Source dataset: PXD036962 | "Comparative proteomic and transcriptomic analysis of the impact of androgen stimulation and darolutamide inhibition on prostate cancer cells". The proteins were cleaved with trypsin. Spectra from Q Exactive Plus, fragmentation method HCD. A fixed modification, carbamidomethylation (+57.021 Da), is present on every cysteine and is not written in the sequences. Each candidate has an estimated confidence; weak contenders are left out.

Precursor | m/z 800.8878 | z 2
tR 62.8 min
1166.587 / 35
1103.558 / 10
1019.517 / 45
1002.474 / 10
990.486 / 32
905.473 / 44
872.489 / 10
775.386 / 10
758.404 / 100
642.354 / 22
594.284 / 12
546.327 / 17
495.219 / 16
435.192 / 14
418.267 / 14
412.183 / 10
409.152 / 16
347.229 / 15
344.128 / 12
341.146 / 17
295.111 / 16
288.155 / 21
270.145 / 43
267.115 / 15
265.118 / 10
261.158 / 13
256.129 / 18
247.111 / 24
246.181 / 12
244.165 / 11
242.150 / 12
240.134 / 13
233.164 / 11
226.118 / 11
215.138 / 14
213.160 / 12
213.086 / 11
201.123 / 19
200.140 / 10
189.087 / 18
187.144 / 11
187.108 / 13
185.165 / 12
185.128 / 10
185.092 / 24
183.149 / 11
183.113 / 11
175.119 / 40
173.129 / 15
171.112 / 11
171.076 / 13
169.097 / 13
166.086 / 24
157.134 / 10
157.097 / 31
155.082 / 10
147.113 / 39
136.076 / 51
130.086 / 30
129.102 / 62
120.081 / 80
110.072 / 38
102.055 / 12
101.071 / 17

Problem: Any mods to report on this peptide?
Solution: Yes, it has oxidation on M4.

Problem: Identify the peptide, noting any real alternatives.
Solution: TSVM[Oxidation]FNFPDQATVK
Conf.: 0.99

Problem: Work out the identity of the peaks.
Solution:
  147.113 y1
  246.181 y2
  347.229 y3
  418.267 y4
  546.327 y5
  758.404 y7
  905.473 y8
  1019.517 y9
  1166.587 y10
  189.087 b2
  288.155 b3
  435.192 b4
  129.102 y1-H2O
  130.086 y1-NH3
  171.076 b2-H2O
  270.145 b3-H2O
  169.097 SV-H2O internal
  173.129 TV-CO internal
  183.113 TV-H2O internal
  185.092 PD-CO internal
  187.108 SV internal
  201.123 TV internal
  213.086 PD internal
  247.111 VM[Oxidation] internal
  267.115 M[Oxidation]F-CO internal
  295.111 M[Oxidation]F internal
  341.146 PDQ internal
  409.152 M[Oxidation]FN internal
  412.183 PDQA internal
  101.071 immonium Q
  120.081 immonium F

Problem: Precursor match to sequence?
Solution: Theoretical m/z = 800.8874, thus error = +0.5 ppm.

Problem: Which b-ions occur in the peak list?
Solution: b2, b3 and b4.

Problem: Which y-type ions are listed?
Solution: y1, y2, y3, y4, y5, y7, y8, y9 and y10.

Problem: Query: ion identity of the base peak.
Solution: Ion: y7. m/z: 758.404. Corresponds to the last 7 residues (PDQATVK), charge 1+.